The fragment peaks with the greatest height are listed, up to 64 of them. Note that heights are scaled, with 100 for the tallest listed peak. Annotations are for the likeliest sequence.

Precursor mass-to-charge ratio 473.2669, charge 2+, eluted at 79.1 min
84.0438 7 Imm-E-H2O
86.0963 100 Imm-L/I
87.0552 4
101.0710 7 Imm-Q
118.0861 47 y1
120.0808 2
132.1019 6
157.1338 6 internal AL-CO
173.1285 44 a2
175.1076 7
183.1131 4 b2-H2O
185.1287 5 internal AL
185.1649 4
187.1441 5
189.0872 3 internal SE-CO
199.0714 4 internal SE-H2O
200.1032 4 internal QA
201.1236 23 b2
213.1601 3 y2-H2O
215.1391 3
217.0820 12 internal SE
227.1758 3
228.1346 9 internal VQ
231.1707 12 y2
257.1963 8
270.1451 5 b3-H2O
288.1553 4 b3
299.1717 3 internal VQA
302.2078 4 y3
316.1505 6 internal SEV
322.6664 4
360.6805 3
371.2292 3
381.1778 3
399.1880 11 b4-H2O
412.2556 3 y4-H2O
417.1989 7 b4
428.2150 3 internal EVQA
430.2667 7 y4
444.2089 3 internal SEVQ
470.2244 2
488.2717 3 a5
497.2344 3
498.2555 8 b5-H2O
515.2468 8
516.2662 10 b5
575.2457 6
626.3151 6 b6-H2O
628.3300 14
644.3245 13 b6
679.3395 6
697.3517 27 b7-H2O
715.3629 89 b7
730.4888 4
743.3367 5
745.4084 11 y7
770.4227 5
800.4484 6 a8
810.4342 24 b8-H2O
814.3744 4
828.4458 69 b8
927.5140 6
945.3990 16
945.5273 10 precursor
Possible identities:
* SLSEVQALV 99%
Mods: none | Monoisotopic mass: 944.5179 Da | Mass error: +1.5 ppm | Matched intensity: 83% | Backbone bonds with an ion: 7 of 8 | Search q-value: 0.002 | Source protein: BTB/POZ domain-containing protein 7 (BTBD7, Q9P203) | Position in protein: 350-358 | Species: Homo sapiens | Measured neutral mass: 944.519 Da | Order not fixed by the main ion series: S1-L2

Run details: Species: Homo sapiens. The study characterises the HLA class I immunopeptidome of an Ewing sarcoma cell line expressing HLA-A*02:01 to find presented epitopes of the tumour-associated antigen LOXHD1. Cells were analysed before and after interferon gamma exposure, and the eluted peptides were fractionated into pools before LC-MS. Sample details: run type: fraction series; strain: SK-N-MC expressing HLA-A*02:01; material: cells; health: Ewing sarcoma; treatment: untreated; extract: HLA class I peptides (bb7.2 immunoprecipitation); fraction: 3. Was there a digestion step? No, the peptides were measured without protease treatment. Acquisition was done on Orbitrap Fusion.